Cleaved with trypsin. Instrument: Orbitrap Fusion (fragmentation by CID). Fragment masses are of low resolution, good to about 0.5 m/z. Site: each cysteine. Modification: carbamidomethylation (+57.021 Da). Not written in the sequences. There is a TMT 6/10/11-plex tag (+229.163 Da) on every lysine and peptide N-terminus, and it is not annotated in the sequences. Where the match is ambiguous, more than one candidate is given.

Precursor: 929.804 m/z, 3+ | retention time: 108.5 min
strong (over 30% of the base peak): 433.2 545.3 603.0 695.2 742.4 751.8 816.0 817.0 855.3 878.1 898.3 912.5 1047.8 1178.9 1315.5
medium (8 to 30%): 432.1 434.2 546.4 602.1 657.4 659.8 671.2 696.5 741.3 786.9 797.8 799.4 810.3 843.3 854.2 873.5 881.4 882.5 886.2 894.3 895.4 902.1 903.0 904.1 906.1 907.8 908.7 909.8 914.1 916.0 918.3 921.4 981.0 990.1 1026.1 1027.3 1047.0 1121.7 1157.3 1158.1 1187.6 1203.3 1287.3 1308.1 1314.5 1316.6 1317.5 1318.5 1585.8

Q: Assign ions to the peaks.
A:
m/z 432.1: b2
m/z 433.2: y2
m/z 434.2: y2 iso1
m/z 545.3: b3
m/z 546.4: b3 iso1
m/z 602.1: b7^2
m/z 695.2: y4
m/z 742.4: b10-18^2 or y16-18^3
m/z 751.8: b10^2
m/z 810.3: y5
m/z 816.0: b11^2
m/z 881.4: b12^2
m/z 916.0: b13-18^2
m/z 1026.1: y7
m/z 1027.3: y7 iso1
m/z 1047.0: b15^2
m/z 1157.3: y8
m/z 1158.1: y8 iso1
m/z 1178.9: y17^2
m/z 1203.3: b7

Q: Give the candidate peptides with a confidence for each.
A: SDIKGEDNAIEMSEDFDGK
Confidence: very high, 99%

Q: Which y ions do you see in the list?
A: y2, y4, y5, y7, y8 and y17.

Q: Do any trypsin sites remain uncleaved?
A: 1 altogether: after K4.